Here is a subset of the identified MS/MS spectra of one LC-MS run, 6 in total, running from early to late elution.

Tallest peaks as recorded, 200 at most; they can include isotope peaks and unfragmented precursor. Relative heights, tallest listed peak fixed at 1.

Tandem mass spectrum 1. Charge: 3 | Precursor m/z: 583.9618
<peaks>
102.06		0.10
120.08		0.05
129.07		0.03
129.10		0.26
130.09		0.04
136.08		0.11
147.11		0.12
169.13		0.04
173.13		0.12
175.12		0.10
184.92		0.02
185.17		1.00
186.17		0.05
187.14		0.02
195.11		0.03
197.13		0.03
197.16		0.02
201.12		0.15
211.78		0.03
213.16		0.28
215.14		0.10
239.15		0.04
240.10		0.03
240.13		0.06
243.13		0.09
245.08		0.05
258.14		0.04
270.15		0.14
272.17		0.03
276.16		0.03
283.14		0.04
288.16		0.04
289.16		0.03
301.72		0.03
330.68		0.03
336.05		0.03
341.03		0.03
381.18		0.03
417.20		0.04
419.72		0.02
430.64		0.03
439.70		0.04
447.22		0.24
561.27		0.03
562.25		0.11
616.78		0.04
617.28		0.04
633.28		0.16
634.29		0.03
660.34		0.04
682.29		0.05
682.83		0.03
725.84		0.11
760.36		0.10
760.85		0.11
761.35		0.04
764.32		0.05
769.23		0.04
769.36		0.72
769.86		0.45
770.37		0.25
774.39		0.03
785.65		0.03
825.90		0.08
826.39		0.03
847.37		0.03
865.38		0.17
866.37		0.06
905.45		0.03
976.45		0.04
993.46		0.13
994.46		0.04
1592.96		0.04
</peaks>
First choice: VISSIEQKTMADGNEK
Reliability: 99%
Calculated monoisotopic mass: 1748.8615 Da
Precursor mass error: +1.2 ppm
Cleavages seen: 12 of 15
Labelled peaks:
- 102.06: immonium E
- 129.10: y1-H2O
- 130.09: y1-NH3
- 147.11: y1
- 173.13: int. IS-CO
- 185.17: a2
- 186.17: a2 isotope
- 201.12: int. IS
- 213.16: b2
- 215.14: int. IE-CO
- 243.13: int. IE
- 258.14: y2-H2O
- 270.15: int. ISS-H2O
- 276.16: y2
- 288.16: int. ISS
- 417.20: int. SSIE
- 447.22: y4
- 561.27: y10^2
- 562.25: y5
- 616.78: y11-H2O^2
- 617.28: y11-NH3^2
- 633.28: y6
- 634.29: y6 isotope
- 725.84: y13^2
- 760.36: y14-H2O^2
- 760.85: y14-NH3^2
- 761.35: y14-NH3^2 isotope
- 764.32: y7
- 769.36: y14^2
- 769.86: y14^2 isotope
- 770.37: y14^2 2nd isotope
- 825.90: y15^2
- 847.37: y8-H2O
- 865.38: y8
- 976.45: y9-NH3
- 993.46: y9

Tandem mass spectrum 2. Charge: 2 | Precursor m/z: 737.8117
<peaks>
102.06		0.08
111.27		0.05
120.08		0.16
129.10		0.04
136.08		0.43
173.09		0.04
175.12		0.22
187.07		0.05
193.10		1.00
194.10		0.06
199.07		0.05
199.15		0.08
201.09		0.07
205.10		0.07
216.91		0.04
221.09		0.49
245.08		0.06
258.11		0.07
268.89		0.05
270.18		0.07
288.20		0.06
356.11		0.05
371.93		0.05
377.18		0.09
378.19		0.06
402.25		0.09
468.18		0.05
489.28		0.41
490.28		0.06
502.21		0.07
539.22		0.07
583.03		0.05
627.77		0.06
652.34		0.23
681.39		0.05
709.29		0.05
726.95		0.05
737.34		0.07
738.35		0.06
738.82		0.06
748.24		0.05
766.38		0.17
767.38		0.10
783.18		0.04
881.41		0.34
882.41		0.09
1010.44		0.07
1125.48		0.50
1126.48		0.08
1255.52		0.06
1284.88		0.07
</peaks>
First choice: GYEN[+0.9840]EDNYSNIR
Reliability: 99%
Calculated monoisotopic mass: 1473.6008 Da
Precursor mass error: +5.4 ppm
Cleavages seen: 10 of 11
Labelled peaks:
- 102.06: immonium E
- 136.08: immonium Y
- 175.12: y1
- 193.10: a2
- 194.10: a2 isotope
- 221.09: b2
- 245.08: int. EN[+0.9840]
- 288.20: y2
- 402.25: y3
- 489.28: y4
- 490.28: y4 isotope
- 627.77: y10^2
- 652.34: y5
- 709.29: y11^2
- 766.38: y6
- 767.38: y6 isotope
- 881.41: y7
- 882.41: y7 isotope
- 1125.48: y9
- 1126.48: y9 isotope

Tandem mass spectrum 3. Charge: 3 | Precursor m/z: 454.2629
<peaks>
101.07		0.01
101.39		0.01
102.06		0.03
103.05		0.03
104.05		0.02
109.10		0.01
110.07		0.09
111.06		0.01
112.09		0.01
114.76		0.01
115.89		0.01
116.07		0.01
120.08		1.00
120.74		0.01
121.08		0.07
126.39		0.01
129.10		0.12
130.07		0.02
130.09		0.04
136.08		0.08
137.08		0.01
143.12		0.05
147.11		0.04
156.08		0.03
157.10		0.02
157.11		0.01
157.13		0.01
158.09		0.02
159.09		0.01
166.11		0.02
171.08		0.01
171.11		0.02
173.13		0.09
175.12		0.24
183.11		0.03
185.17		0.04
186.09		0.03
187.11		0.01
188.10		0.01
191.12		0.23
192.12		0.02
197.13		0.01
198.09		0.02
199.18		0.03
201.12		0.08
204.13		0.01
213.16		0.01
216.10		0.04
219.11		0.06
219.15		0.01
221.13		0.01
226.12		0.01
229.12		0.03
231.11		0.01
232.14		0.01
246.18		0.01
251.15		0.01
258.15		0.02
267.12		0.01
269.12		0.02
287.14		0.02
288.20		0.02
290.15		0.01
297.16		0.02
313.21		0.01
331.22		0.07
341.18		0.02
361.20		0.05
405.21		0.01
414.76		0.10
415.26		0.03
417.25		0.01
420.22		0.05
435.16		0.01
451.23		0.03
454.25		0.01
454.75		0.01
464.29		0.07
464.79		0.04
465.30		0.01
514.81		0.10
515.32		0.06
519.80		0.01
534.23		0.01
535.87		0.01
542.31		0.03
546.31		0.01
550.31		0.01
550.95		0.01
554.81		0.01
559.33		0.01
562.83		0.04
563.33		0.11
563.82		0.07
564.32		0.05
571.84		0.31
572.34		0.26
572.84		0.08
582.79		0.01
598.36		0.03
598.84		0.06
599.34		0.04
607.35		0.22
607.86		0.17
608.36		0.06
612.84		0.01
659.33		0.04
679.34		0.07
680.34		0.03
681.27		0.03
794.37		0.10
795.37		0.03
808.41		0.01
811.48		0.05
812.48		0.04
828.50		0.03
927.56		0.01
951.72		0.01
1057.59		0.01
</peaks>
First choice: FANTVGLVVERR
Reliability: 99%
Calculated monoisotopic mass: 1359.7623 Da
Precursor mass error: +3.4 ppm
Cleavages seen: 8 of 11
Labelled peaks:
- 102.06: immonium E
- 112.09: immonium R-NH3
- 120.08: immonium F
- 121.08: immonium F isotope
- 129.10: int. VG-CO
- 143.12: int. GL-CO
- 157.10: int. VG
- 157.11: y1-H2O
- 158.09: y1-NH3
- 166.11: y2^2
- 171.11: int. GL
- 173.13: int. TV-CO
- 175.12: y1
- 183.11: int. TV-H2O
- 185.17: int. LV-CO
- 186.09: int. AN
- 188.10: int. NT-CO
- 191.12: a2
- 192.12: a2 isotope
- 198.09: int. NT-H2O
- 201.12: int. TV
- 213.16: int. LV
- 216.10: int. NT
- 219.11: b2
- 229.12: int. VE
- 258.15: int. TVG
- 269.12: int. ANT-H2O
- 287.14: int. ANT
- 313.21: y2-H2O
- 331.22: y2
- 414.76: y7^2
- 415.26: y7^2 isotope
- 464.29: y8^2
- 464.79: y8^2 isotope
- 465.30: y8^2 2nd isotope
- 514.81: y9^2
- 515.32: y9^2 isotope
- 542.31: y4-NH3
- 559.33: y4
- 562.83: y10-H2O^2
- 563.33: y10-NH3^2
- 563.82: y10-NH3^2 isotope
- 571.84: y10^2
- 572.34: y10^2 isotope
- 572.84: y10^2 2nd isotope
- 598.36: y11-H2O^2
- 598.84: y11-NH3^2
- 599.34: y11-NH3^2 isotope
- 607.35: y11^2
- 607.86: y11^2 isotope
- 608.36: y11^2 2nd isotope
- 811.48: y7-NH3
- 812.48: y7-NH3 isotope
- 828.50: y7

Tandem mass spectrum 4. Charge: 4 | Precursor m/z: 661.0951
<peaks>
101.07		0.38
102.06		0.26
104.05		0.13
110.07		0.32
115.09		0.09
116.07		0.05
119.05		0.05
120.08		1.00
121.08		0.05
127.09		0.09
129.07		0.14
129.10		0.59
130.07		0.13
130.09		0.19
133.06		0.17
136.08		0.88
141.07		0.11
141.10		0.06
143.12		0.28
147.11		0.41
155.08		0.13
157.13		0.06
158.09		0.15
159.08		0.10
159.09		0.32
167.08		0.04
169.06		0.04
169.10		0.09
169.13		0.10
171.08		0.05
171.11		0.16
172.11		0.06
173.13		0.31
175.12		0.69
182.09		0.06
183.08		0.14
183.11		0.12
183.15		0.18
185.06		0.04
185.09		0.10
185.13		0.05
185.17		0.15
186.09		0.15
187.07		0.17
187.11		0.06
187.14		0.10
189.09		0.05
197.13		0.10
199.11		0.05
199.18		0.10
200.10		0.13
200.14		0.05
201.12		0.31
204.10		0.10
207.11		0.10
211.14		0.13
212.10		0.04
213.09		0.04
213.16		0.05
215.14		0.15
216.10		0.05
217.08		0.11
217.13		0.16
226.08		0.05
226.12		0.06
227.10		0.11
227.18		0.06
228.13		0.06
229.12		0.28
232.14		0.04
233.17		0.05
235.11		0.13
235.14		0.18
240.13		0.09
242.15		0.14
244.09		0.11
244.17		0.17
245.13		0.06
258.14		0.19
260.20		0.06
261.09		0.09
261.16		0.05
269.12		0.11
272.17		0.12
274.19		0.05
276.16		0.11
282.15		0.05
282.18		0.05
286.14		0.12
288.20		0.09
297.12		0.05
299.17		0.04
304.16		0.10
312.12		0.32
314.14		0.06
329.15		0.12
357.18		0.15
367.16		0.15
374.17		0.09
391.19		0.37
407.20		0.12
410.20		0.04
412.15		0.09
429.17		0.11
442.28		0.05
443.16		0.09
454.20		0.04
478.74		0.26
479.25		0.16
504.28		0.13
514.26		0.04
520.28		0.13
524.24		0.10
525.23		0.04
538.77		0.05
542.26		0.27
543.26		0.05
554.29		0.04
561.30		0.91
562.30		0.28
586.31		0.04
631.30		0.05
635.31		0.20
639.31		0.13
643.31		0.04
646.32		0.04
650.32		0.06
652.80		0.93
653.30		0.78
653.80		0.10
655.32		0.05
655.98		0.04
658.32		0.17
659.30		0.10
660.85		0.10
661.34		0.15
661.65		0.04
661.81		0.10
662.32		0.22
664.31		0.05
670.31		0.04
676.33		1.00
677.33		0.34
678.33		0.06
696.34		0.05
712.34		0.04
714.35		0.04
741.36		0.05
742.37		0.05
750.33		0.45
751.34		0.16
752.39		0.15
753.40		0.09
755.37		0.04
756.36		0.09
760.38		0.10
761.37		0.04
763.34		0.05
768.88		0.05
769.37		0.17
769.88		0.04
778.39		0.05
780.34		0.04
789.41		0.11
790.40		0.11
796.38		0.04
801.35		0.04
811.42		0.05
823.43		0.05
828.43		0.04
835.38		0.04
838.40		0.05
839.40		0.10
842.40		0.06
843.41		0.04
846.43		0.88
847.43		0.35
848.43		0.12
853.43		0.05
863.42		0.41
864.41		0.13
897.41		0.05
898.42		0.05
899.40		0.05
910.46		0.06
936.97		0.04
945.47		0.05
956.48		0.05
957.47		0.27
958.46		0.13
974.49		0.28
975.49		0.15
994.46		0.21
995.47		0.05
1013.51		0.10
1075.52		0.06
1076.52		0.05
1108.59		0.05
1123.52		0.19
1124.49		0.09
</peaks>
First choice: LDQGGAPLAGTNKETTIQGLDGLSER
Reliability: 99%
Calculated monoisotopic mass: 2640.3355 Da
Precursor mass error: +6.0 ppm
Cleavages seen: 15 of 25
Labelled peaks:
- 101.07: immonium Q
- 102.06: immonium E
- 158.09: y1-NH3
- 175.12: y1
- 186.09: int. GGA
- 201.12: a2
- 226.12: int. GAP
- 229.12: b2
- 240.13: int. GLS-H2O
- 242.15: int. LAG
- 258.14: int. GLS
- 282.18: int. APL
- 286.14: int. GLD
- 299.17: int. IQG
- 304.16: y2
- 314.14: int. QGGA
- 357.18: b3
- 374.17: y3-NH3
- 391.19: y3
- 454.20: b5-NH3
- 478.74: y9-H2O^2
- 479.25: y9-H2O^2 isotope
- 504.28: y4
- 514.26: a6
- 524.24: b6-H2O
- 525.23: b6-NH3
- 542.26: b6
- 543.26: b6 isotope
- 554.29: y15^3
- 561.30: y5
- 562.30: y5 isotope
- 586.31: y11-NH3^2
- 639.31: b7
- 658.32: y6-H2O
- 659.30: y6-NH3
- 676.33: y6
- 677.33: y6 isotope
- 678.33: y6 2nd isotope
- 768.88: b16-H2O^2
- 769.37: b16-NH3^2
- 769.88: b16-NH3^2 isotope
- 789.41: y7
- 823.43: b9
- 828.43: y8-H2O
- 846.43: y8
- 847.43: y8 isotope
- 863.42: b10-NH3
- 936.97: y18-NH3^2
- 956.48: y9-H2O
- 974.49: y9
- 975.49: y9 isotope

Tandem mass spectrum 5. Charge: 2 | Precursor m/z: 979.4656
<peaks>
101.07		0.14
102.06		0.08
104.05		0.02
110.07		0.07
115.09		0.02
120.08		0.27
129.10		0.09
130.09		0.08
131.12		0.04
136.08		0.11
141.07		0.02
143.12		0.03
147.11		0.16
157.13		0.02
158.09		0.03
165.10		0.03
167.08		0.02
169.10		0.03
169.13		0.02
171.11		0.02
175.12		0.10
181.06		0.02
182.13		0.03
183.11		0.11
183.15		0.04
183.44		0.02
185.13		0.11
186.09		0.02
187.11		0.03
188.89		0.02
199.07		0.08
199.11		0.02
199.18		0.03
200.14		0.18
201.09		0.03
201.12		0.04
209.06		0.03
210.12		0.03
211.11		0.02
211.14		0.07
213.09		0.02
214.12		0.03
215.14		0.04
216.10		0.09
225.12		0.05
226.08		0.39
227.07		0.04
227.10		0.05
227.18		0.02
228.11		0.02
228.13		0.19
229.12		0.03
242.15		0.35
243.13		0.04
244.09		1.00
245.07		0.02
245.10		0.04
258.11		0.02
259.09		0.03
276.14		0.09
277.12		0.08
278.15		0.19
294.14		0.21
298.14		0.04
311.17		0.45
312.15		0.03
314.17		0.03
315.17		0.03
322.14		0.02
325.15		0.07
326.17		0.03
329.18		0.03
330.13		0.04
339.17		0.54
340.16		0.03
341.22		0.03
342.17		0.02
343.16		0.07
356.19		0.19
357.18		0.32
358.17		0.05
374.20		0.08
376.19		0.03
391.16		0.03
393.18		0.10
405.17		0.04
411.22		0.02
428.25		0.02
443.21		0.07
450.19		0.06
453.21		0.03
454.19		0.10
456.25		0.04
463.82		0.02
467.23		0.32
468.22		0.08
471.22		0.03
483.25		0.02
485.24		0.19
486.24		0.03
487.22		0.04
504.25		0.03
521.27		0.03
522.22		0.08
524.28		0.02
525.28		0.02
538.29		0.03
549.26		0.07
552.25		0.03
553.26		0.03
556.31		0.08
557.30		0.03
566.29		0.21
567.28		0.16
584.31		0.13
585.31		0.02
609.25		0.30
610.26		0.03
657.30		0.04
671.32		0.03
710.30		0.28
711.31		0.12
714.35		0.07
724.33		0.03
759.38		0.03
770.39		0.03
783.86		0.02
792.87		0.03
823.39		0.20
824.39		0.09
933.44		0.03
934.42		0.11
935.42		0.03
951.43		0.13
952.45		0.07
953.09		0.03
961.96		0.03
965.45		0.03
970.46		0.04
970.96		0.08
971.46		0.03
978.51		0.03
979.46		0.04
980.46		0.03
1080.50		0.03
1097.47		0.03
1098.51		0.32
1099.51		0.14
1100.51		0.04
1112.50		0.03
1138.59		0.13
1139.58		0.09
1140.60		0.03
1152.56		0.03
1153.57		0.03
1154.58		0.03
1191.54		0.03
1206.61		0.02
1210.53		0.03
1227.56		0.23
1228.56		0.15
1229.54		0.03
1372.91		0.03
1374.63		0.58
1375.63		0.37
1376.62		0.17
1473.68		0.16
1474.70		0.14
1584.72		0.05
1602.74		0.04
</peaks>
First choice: ENIQVFEFQLTSEDMK
Reliability: 99%
Calculated monoisotopic mass: 1956.9139 Da
Precursor mass error: +1.4 ppm
Cleavages seen: 14 of 15
Labelled peaks:
- 101.07: immonium Q
- 102.06: a1
- 104.05: immonium M
- 120.08: immonium F
- 129.10: y1-H2O
- 130.09: y1-NH3
- 147.11: y1
- 200.14: int. NI-CO
- 215.14: int. LT
- 216.10: a2
- 226.08: b2-H2O
- 227.07: b2-NH3
- 228.13: int. NI
- 242.15: int. IQ
- 244.09: b2
- 245.10: b2 isotope
- 276.14: int. FQ
- 277.12: int. FE
- 278.15: y2
- 329.18: a3
- 339.17: b3-H2O
- 341.22: int. IQV
- 356.19: int. NIQ
- 357.18: b3
- 358.17: int. VFE-H2O
- 376.19: int. VFE
- 393.18: y3
- 405.17: int. EFQ
- 467.23: b4-H2O
- 485.24: b4
- 486.24: b4 isotope
- 504.25: int. QVFE
- 522.22: y4
- 556.31: a5
- 566.29: b5-H2O
- 567.28: b5-NH3
- 584.31: b5
- 585.31: b5 isotope
- 609.25: y5
- 610.26: y5 isotope
- 710.30: y6
- 711.31: y6 isotope
- 714.35: b6-NH3
- 792.87: y13-NH3^2
- 823.39: y7
- 824.39: y7 isotope
- 933.44: y8-H2O
- 934.42: y8-NH3
- 935.42: y8-NH3 isotope
- 951.43: y8
- 970.46: prec-H2O^2
- 970.96: prec-NH3^2
- 971.46: prec-NH3^2 isotope
- 979.46: prec^2
- 1080.50: y9-H2O
- 1098.51: y9
- 1099.51: y9 isotope
- 1100.51: y9 2nd isotope
- 1210.53: y10-NH3
- 1227.56: y10
- 1228.56: y10 isotope
- 1374.63: y11
- 1375.63: y11 isotope
- 1473.68: y12
- 1584.72: y13-NH3

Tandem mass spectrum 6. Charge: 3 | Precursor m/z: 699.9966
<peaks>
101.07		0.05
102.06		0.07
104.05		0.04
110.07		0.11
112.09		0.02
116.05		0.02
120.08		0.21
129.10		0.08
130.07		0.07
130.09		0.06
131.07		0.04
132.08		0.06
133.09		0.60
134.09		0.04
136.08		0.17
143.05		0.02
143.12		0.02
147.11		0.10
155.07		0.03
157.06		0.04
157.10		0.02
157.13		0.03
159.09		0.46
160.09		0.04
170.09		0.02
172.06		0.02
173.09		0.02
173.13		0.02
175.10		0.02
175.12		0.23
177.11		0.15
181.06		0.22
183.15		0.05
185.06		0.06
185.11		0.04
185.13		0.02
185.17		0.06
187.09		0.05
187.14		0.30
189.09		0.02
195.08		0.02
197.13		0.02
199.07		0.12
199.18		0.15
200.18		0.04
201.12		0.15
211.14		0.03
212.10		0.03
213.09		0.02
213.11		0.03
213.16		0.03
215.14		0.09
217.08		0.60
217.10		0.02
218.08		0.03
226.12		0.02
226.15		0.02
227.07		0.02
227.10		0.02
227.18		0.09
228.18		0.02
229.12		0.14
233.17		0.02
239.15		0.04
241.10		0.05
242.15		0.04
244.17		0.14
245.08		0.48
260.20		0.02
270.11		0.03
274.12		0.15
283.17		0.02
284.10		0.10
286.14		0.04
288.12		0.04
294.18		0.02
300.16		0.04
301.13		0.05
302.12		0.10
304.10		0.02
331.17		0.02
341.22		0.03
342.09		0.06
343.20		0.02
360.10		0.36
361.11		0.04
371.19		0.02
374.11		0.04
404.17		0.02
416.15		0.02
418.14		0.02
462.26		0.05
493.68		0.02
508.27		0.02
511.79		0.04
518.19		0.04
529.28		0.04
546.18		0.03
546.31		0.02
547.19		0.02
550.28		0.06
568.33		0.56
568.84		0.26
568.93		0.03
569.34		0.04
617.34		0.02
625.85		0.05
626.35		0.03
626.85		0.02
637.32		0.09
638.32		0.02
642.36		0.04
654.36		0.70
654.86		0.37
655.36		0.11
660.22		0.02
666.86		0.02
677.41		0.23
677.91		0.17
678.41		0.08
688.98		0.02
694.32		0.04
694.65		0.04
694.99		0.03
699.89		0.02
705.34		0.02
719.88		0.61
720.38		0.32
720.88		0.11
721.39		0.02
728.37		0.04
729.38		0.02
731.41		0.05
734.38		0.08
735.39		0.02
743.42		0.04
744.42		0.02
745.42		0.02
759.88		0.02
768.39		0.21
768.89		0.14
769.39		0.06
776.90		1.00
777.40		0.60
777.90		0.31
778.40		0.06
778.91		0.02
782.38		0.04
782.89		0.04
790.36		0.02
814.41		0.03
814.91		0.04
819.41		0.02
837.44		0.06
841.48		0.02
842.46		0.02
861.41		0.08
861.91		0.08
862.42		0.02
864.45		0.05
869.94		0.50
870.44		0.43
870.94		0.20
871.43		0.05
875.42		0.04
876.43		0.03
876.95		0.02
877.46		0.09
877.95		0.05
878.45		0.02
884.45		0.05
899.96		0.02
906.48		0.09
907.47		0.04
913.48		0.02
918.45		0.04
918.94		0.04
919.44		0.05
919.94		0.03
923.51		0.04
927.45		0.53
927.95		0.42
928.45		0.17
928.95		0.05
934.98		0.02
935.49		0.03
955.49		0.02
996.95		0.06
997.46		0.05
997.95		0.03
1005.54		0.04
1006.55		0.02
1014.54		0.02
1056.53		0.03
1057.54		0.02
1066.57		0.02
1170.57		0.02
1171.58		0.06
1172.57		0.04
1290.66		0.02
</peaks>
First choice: DEDWNMGDIVYTLTNRR
Reliability: 99%
Calculated monoisotopic mass: 2096.9586 Da
Precursor mass error: +4.5 ppm
Cleavages seen: 11 of 16
Labelled peaks:
- 102.06: immonium E
- 104.05: immonium M
- 112.09: immonium R-NH3
- 136.08: immonium Y
- 159.09: immonium W
- 160.09: immonium W isotope
- 175.12: y1
- 185.17: int. IV-CO
- 187.14: int. TL-CO
- 197.13: int. TL-H2O
- 201.12: int. DI-CO
- 213.16: int. IV
- 215.14: int. TL
- 217.08: a2
- 218.08: a2 isotope
- 227.07: b2-H2O
- 229.12: int. DI
- 245.08: b2
- 274.12: int. DW-CO
- 286.14: int. GDI
- 301.13: int. WN
- 302.12: int. DW
- 304.10: int. MGD
- 342.09: b3-H2O
- 360.10: b3
- 361.11: b3 isotope
- 416.15: int. DWN
- 418.14: int. NMGD
- 462.26: y7^2
- 511.79: y8^2
- 518.19: a4
- 529.28: y4-NH3
- 546.18: b4
- 546.31: y4
- 547.19: b4 isotope
- 568.33: y9^2
- 568.84: y9^2 isotope
- 569.34: y9^2 2nd isotope
- 617.34: y10-NH3^2
- 625.85: y10^2
- 626.35: y10^2 isotope
- 626.85: y10^2 2nd isotope
- 654.36: y11^2
- 654.86: y11^2 isotope
- 655.36: y11^2 2nd isotope
- 660.22: b5
- 694.32: prec-NH3^3
- 694.65: prec-NH3^3 isotope
- 694.99: prec-NH3^3 2nd isotope
- 719.88: y12^2
- 720.38: y12^2 isotope
- 720.88: y12^2 2nd isotope
- 743.42: y6-NH3
- 744.42: y6-NH3 isotope
- 768.39: y13-NH3^2
- 768.89: y13-NH3^2 isotope
- 769.39: y13-NH3^2 2nd isotope
- 776.90: y13^2
- 777.40: y13^2 isotope
- 777.90: y13^2 2nd isotope
- 778.40: y13^2 3rd isotope
- 869.94: y14^2
- 870.44: y14^2 isotope
- 870.94: y14^2 2nd isotope
- 906.48: y7-NH3
- 918.45: y15-H2O^2
- 923.51: y7
- 927.45: y15^2
- 927.95: y15^2 isotope
- 928.45: y15^2 2nd isotope
- 928.95: y15^2 3rd isotope

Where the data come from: The sample was sourced from Homo sapiens. The sample: method: Q Exactive, LC-MS/MS. Peptides were generated by digestion with trypsin. Acquired with HCD fragmentation.